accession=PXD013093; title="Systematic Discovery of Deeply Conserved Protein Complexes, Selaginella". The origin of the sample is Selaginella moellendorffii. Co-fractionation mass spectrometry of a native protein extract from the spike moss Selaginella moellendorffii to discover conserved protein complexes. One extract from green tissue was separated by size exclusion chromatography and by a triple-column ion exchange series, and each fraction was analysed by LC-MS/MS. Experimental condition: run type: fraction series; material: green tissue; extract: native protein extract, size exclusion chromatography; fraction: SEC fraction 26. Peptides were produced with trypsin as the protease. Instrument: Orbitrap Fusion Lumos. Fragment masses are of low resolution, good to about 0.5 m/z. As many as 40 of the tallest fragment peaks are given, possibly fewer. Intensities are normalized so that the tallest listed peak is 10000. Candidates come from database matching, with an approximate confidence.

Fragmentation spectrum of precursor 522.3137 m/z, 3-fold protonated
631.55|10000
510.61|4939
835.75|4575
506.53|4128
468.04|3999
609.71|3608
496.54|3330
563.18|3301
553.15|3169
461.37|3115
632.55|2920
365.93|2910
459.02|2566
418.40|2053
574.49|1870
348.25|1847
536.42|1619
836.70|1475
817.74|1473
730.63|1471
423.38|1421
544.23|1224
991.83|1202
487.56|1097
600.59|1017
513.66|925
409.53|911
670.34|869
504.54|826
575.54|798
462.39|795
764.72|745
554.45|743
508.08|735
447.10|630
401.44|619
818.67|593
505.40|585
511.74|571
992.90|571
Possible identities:
  EPTLIPLAVGLLNSK (99%)
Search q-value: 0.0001; Order taken from the database: E1-P2, T3-L4, P6-L7, N13-K15
Ion assignments: 631.55 = y6; 835.75 = b8; 506.53 = y10^2; 468.04 = b9^2; 609.71 = b12^2; 496.54 = b10^2; 563.18 = y11^2; 553.15 = b11^2; 461.37 = y4; 632.55 = y6 iso1; 365.93 = y7^2; 459.02 = b9-18^2; 418.40 = b8^2; 574.49 = y5; 348.25 = y3; 536.42 = b5-18; 836.70 = b8 iso1; 730.63 = y7; 423.38 = b4-18; 544.23 = b11-18^2; 991.83 = b10; 487.56 = b10-18^2; 600.59 = b12-18^2; 409.53 = b8-18^2; 670.34 = y13^2; 575.54 = y5 iso1; 462.39 = y4 iso1; 764.72 = b7; 554.45 = b5; 401.44 = y8^2; 992.90 = b10 iso1